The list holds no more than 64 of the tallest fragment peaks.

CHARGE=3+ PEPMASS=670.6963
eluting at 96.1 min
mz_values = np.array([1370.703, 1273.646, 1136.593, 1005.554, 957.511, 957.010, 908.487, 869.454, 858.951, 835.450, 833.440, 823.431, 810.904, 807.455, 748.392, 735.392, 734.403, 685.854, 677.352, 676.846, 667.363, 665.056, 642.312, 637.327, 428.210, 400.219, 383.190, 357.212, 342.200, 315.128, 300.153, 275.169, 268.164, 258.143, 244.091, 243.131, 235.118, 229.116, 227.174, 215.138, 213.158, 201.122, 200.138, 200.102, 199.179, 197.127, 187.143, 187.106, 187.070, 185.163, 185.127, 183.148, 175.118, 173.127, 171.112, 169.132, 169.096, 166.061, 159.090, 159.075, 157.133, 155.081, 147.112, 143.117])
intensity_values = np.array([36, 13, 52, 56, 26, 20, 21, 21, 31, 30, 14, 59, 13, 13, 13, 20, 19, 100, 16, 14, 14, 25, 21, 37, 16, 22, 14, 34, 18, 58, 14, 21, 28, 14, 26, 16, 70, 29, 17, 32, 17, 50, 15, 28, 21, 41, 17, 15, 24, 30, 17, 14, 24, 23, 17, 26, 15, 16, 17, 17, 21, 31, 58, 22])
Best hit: AGADILVPHMGLTTSGTIGAK
Certainty: 99%
Formula: C87H148N24O28S | Precursor error: +2.7 ppm | Observed mass: 2009.067 Da | Residues the ladder does not order: A1-A3, G11-L12, T14-I18, G19-A20
Fragment assignments:
147.112,y1
200.102,b3
200.138,y2-H2O
201.122,y2-NH3
244.091,internal GAD
258.143,y3-NH3
275.169,y3
300.153,internal ADI
315.128,b4
342.200,internal DIL
400.219,a5
428.210,b5
637.327,y13++
676.846,y14-H2O++
677.352,y14-H2O++ isotope
685.854,y14++
734.403,y8
735.392,y15++
835.450,y9
1005.554,y11
1136.593,y12
1273.646,y13
1370.703,y14

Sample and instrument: Recorded for this sample: organism: Homo sapiens; material: dental calculus (archaeological). Protein cleavage by trypsin. Instrument and fragmentation method: Q Exactive Plus, HCD.